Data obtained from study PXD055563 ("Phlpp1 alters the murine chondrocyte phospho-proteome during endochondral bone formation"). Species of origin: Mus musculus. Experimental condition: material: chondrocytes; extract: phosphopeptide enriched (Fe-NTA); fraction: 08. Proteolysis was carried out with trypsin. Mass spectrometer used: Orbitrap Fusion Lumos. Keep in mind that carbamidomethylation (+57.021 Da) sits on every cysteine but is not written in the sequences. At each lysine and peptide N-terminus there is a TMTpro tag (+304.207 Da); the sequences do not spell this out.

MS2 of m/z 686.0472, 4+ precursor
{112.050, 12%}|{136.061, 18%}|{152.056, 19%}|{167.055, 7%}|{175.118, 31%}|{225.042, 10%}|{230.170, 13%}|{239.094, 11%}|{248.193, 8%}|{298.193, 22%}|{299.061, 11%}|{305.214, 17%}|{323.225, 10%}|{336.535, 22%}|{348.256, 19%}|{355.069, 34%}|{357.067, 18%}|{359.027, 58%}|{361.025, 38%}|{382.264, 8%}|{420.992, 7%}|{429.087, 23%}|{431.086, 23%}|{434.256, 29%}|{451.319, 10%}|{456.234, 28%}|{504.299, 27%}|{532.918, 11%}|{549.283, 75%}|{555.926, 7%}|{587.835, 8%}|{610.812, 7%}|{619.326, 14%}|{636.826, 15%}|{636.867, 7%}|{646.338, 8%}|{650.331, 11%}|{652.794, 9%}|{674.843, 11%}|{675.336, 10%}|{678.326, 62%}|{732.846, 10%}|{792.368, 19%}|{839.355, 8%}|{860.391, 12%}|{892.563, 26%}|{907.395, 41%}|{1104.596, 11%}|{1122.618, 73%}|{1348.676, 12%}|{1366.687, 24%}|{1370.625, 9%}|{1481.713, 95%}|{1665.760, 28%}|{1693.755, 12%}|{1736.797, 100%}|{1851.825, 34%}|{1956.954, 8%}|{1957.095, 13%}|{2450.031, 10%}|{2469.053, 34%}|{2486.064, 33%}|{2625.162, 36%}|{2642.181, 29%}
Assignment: EDENDAS(ph)DDEDDDEKRR
Reliability: 99%
Other candidates: none in contention
Monoisotopic mass: 2740.1594 Da | Mass error: +0.1 ppm | Matched intensity: 60% | Bonds covered: 14 of 16 | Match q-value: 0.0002 | Protein match: PAX3- and PAX7-binding protein 1 (Paxbp1, P58501) | Residues: 258-274 | Species: Mus musculus | Measured neutral mass: 2740.160 Da | Stretches of unproven order: A6-S7, K15-R16
Peak assignments: {"y12-H3PO4+": 1736.797, "y9+": 1481.713, "b2+": 549.283, "y6+": 1122.618, "b3+": 678.326, "b5+": 907.395, "b16-H3PO4+": 2469.053, "y13-H3PO4+": 1851.825, "y1+": 175.118, "b1+": 434.256, "y11-H3PO4+": 1665.760, "y8+++": 456.234, "y5++": 504.299, "y4+": 892.563, "y8+": 1366.687, "y5+++": 336.535, "y4+++": 298.193, "b4+": 792.368, "cleaved tag": 305.214, "y7++": 619.326, "y8-H2O+": 1348.676, "y10+++": 532.918, "y8-H2O++": 674.843, "a3+": 650.331, "y9-NH3++": 732.846, "y8-NH3++": 675.336, "y3++": 382.264, "y7-NH3++": 610.812}